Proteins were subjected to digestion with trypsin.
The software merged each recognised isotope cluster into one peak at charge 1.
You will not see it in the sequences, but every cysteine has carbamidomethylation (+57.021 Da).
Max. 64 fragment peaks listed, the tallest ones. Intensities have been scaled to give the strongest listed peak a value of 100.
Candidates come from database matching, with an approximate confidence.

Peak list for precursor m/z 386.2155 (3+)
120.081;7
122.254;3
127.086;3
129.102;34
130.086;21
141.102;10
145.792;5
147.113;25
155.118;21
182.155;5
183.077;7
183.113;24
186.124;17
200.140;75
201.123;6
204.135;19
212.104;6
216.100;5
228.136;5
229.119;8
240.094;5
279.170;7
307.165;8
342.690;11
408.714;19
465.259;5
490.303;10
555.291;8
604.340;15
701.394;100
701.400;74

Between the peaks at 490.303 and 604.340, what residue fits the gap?
Spacing 114.037 -> asparagine (N), residue mass 114.043.

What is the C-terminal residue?
Lysine (K)

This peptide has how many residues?
10 residues.

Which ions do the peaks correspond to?
y1-H2O at 129.102 | y1-NH3 at 130.086 | y1 at 147.113 | a2 at 200.140 | internal ID-CO at 201.123 | internal PN at 212.104 | b2 at 228.136 | internal ID at 229.119 | y6-NH3++ at 342.690 | y7++ at 408.714 | y8++ at 465.259 | y4 at 490.303 | internal PNTNK at 555.291 | y5 at 604.340 | y6 at 701.394

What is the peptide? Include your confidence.
NIIDPNTNKK
Match confidence: secure, 99%
Runners-up: nothing close

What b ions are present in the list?
b2.

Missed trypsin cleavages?
Missed cleavage count: 1; located after K9.